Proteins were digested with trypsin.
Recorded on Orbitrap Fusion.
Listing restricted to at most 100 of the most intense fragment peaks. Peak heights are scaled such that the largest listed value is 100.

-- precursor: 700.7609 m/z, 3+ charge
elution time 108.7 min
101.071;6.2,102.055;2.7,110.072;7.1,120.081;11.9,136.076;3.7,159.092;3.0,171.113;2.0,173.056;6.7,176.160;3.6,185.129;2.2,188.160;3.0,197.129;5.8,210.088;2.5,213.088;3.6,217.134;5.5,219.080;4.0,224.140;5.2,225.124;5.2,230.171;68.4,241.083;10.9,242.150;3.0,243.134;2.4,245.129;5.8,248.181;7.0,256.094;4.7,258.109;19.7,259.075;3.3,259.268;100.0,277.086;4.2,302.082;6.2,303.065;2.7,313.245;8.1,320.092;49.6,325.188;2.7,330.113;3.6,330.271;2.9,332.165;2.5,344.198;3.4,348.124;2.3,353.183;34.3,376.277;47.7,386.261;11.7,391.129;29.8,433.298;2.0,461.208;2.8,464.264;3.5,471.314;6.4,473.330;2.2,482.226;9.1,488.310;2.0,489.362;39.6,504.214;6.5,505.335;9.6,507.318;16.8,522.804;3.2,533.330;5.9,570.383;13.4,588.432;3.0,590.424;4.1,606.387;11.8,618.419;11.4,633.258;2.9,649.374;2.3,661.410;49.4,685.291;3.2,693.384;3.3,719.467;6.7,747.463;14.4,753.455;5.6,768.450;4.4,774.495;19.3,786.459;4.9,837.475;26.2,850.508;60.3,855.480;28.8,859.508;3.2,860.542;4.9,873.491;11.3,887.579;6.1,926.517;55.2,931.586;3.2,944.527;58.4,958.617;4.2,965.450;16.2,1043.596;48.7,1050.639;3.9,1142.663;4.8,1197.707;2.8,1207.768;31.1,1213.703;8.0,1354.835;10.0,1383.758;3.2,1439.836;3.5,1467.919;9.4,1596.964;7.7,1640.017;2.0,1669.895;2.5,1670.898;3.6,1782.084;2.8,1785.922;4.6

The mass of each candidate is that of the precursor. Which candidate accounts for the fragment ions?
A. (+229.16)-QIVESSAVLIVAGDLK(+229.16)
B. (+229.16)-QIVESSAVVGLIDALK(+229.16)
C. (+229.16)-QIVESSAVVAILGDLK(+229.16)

C - (+229.16)-QIVESSAVVAILGDLK(+229.16). Totals of matched b and y ions: 9 for A, 10 for B and 14 for C.

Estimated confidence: high
Fragment matches: immonium Q (101.07), immonium E (102.06), intact tag (230.17), y1 (376.28), b2 (471.31), y2 (489.36), b3 (570.38), y4 (661.41), b5-H2O (768.45), y5 (774.50), b5 (786.46), b6-H2O (855.48), b6 (873.49), y6 (887.58), b7-H2O (926.52), b7 (944.53), y7 (958.62), b8 (1043.60), precursor^2 (1050.64), b9 (1142.66), b10 (1213.70)